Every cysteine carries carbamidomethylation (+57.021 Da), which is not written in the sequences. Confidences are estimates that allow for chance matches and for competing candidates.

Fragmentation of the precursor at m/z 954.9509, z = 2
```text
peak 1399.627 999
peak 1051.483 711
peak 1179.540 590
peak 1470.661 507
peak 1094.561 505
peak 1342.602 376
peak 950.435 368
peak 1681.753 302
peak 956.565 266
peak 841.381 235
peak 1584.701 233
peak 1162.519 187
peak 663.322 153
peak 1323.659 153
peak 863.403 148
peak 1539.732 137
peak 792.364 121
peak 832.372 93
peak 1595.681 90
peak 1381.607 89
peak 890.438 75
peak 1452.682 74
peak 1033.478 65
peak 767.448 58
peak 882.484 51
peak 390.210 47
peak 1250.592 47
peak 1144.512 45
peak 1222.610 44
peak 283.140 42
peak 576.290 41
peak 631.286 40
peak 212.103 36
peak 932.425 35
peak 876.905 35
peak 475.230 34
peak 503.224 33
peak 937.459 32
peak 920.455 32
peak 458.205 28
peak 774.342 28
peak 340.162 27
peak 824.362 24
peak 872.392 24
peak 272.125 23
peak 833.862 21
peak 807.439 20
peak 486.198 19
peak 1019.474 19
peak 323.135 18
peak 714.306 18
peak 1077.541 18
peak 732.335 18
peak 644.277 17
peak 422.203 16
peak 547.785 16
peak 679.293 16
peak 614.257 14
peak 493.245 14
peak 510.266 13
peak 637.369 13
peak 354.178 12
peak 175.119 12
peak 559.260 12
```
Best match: GVAPNAGYQTSAESWGTGR
Assignment confidence: 0.99
Molecular formula: C81H121N25O29
Precursor mass error: +5.8 ppm
Intensity explained: 74%
Bond coverage: 15 of 18
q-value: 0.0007
Observed mass: 1907.887 Da
Specificity: one end was not made by the enzyme
Order taken from the database: G1-V2, G16-G18
Annotation: y1 175.12, PN internal 212.10, APN internal 283.14, PNAG internal 340.16, APNA internal 354.18, y4 390.21, b5-NH3 422.20, b6-NH3 493.25, PNAGY internal 503.22, b6 510.27, y5-NH3 559.26, y5 576.29, PNAGYQ internal 631.29, y6 663.32, y7 792.36, y16-H2O++ 832.37, y16++ 841.38, y8 863.40, y17++ 876.91, y9-H2O 932.43, y9 950.44, y10-H2O 1033.48, y10 1051.48, y11-NH3 1162.52, y11 1179.54, y12 1342.60, y13-H2O 1381.61, y13 1399.63, y14 1470.66, y15 1584.70, y16 1681.75

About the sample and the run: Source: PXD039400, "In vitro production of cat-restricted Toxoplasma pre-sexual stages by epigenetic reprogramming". The study covers Homo sapiens and Toxoplasma gondii RH. Sample details: strain: RH AP2XII-1 mAID / AP2XI-2 mAID; material: infected human foreskin fibroblast cells; genotype: AP2XII-1 and AP2XI-2 conditional double knockdown (auxin-inducible degron); treatment: indole-3-acetic acid (AP2 depletion); time: 48 h; medium: DMEM with 10% fetal bovine serum. The digest was prepared with trypsin. Instrument: Q Exactive HF.